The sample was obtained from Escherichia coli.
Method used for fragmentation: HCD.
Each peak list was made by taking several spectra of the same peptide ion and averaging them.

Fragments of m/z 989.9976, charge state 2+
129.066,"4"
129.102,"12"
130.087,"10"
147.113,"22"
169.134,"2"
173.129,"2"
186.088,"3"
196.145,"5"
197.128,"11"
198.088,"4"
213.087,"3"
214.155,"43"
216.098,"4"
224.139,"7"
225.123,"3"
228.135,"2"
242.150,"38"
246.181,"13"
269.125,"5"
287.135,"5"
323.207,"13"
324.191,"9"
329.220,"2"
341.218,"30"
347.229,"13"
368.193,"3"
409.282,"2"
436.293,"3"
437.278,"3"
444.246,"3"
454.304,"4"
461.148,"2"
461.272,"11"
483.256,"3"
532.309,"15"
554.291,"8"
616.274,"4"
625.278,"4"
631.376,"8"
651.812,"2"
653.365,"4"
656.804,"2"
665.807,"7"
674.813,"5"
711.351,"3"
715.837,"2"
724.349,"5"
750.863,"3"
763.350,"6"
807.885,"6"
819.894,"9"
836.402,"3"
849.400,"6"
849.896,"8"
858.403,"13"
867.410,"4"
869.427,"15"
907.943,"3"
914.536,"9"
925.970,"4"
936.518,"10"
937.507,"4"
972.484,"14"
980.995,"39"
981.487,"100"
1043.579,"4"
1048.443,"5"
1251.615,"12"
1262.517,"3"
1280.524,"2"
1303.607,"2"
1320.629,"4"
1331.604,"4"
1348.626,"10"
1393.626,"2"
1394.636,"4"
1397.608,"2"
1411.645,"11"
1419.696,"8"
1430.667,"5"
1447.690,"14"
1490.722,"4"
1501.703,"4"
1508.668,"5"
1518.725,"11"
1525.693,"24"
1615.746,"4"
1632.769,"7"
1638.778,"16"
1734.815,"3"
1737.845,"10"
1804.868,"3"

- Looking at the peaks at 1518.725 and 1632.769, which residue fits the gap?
  Observed difference: 114.044. Matching residue: asparagine (N). Residue mass: 114.043.

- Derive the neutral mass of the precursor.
  The value is 1977.981 Da, the product of (m/z − 1.00728) and 2.

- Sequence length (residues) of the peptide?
  It has 18 residues.

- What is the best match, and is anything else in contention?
  1. QIVLNC(+57.02)GEEPSVVANTVK with a sodium ion in place of a proton (+21.982 Da) (unlocalised) | 0.99

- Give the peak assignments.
  147.113: y1
246.181: y2
347.229: y3
461.272: y4
532.309: y5
631.376: y6
914.536: y9
1043.579: y10
1251.615: y12
1411.645: y13
1525.693: y14
763.350: y14²⁺
1638.778: y15
819.894: y15²⁺
1737.845: y16
869.427: y16²⁺
925.970: y17²⁺
242.150: b2
341.218: b3
454.304: b4
1348.626: b12
1447.690: b13
1518.725: b14
1632.769: b15
129.102: y1-H2O
130.087: y1-NH3
329.220: y3-H2O
444.246: y4-NH3
1394.636: y13-NH3
1508.668: y14-NH3
224.139: b2-H2O
225.123: b2-NH3
323.207: b3-H2O
324.191: b3-NH3
436.293: b4-H2O
437.278: b4-NH3
711.351: b6-NH3
1048.443: b9-NH3
1331.604: b12-NH3
1430.667: b13-NH3
1501.703: b14-NH3
1615.746: b15-NH3
214.155: a2
1320.629: a12
1419.696: a13
1490.722: a14
980.995: precursor-H2O²⁺
981.487: precursor-NH3²⁺
186.088: int. AN
198.088: int. NT-H2O
216.098: int. NT
228.135: int. LN
269.125: int. ANT-H2O
287.135: int. ANT

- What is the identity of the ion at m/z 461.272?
  m/z 461.272, ion y4, the last 4 residues (NTVK), charge 1+.

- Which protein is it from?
  Chaperonin GroEL (groEL, P0A6F5), residues 453 to 470.

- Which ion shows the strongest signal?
  The ion observed at m/z 981.487 is precursor-NH3²⁺. It represents the whole peptide after loss of ammonia.

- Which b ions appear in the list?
  b2, b3, b4, b12, b13, b14 and b15.